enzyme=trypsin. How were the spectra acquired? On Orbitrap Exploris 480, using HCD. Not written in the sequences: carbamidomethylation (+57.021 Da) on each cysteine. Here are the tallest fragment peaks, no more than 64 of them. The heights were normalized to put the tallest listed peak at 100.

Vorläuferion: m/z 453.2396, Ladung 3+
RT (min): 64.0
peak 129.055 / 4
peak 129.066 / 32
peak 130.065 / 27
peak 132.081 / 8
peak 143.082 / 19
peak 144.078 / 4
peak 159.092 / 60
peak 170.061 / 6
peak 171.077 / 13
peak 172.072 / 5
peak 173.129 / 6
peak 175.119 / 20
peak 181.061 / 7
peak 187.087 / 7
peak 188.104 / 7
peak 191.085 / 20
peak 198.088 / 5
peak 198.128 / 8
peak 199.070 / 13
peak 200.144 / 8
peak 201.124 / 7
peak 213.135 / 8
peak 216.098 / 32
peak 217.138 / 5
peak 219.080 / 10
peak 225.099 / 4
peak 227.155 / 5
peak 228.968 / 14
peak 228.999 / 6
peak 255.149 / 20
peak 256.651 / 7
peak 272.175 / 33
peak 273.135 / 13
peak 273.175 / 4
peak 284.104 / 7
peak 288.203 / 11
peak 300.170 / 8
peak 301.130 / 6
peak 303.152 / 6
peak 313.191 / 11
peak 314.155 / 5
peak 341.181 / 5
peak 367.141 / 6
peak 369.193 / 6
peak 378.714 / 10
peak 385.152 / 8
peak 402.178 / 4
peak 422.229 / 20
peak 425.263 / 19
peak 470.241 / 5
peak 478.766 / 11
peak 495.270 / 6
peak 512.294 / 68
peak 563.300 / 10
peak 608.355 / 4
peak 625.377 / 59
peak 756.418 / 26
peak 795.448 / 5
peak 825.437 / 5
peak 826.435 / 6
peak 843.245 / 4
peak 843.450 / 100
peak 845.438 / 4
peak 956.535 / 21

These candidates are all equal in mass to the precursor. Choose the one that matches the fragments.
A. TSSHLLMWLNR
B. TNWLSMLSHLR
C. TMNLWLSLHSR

The answer is B.

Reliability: 99%
Assigned peaks:
843.450 → y7
512.294 → y4
159.092 → imm. W
625.377 → y5
272.175 → internal-WL-CO
216.098 → b2
756.418 → y6
956.535 → y8
175.119 → y1
191.085 → internal-SM-CO
422.229 → y7++
425.263 → y3
273.135 → internal-NW-CO
199.070 → b2-NH3
478.766 → y8++
313.191 → y5++
288.203 → y2
563.300 → y9-NH3++
219.080 → internal-SM
378.714 → y6++
385.152 → b3-NH3
300.170 → internal-WL
213.135 → y3++
256.651 → y4++
188.104 → a2
201.124 → internal-LS
173.129 → internal-LS-CO
301.130 → internal-NW
495.270 → y4-NH3
198.088 → b2-H2O
825.437 → y7-H2O
402.178 → b3
608.355 → y5-NH3
225.099 → internal-SH